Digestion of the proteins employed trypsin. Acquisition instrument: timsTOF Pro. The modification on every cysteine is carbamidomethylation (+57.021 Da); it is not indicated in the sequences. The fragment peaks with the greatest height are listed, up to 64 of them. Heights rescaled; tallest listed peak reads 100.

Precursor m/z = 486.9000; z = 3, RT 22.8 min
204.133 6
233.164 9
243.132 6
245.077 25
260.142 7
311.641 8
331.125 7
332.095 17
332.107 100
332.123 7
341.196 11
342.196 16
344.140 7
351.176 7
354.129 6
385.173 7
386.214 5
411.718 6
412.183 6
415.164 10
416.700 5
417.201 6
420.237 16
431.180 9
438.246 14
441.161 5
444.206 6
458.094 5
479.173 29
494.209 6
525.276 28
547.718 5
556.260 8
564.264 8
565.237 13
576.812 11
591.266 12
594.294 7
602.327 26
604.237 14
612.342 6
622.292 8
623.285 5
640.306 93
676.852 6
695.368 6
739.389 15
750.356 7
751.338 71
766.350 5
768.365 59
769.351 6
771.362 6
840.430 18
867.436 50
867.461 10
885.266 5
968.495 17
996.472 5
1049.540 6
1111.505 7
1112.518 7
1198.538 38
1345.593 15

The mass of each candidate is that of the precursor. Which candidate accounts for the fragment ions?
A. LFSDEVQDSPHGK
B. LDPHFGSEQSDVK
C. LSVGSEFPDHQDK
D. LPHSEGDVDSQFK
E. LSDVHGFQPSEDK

Pick A, LFSDEVQDSPHGK.

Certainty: 99%
Ions assigned:
int. SDE 332.107
y6 640.306
y7-NH3 751.338
y7 768.365
y8 867.436
y11 1198.538
y5 525.276
int. DE 245.077
y4-H2O 420.237
y12 1345.593
y4 438.246
y11-NH3^2+ 591.266
y3 341.196
a2 233.164
int. SDEV 431.180
y6-H2O 622.292
y10^2+ 556.260
y7-H2O 750.356
y10 isotope 1112.518
int. QDS 331.125
y10 1111.505
y2 204.133
y6-NH3 623.285
y9 996.472